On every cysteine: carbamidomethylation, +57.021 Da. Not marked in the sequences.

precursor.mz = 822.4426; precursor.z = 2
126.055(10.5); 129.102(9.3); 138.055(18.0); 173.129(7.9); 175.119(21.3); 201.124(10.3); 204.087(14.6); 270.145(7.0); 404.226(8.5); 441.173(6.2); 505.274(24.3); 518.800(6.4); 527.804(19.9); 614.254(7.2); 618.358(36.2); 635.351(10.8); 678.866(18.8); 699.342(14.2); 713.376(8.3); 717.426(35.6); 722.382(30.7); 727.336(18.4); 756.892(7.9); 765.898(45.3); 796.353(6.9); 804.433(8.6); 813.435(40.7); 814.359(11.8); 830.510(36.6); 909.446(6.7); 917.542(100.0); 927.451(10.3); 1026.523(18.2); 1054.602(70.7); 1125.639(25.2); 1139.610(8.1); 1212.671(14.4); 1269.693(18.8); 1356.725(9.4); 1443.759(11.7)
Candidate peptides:
#1 ISSSGSAHSLVITSAAR, 0.99
Modified residues: none | Share of listed intensity explained: 89% | Cleavages seen: 14 of 16
Peak identities:
175.119	y1
404.226	y4
505.274	y5
618.358	y6
717.426	y7
830.510	y8
917.542	y9
1054.602	y10
527.804	y10(2+)
1125.639	y11
1212.671	y12
1269.693	y13
635.351	y13(2+)
1356.725	y14
678.866	y14(2+)
1443.759	y15
722.382	y15(2+)
765.898	y16(2+)
201.124	b2
727.336	b8
927.451	b10
1026.523	b11
1139.610	b12
518.800	y10-H2O(2+)
713.376	y15-H2O(2+)
756.892	y16-H2O(2+)
270.145	b3-H2O
796.353	b9-H2O
909.446	b10-H2O
173.129	a2
699.342	a8
813.435	precursor-H2O(2+)

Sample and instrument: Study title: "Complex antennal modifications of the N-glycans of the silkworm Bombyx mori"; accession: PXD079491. Species of origin: Bombyx mori. Sample details: extract: HILIC glycopeptide enrichment, trypsin in-solution digest. Proteins were proteolysed with trypsin. Acquired on Q Exactive HF with HCD.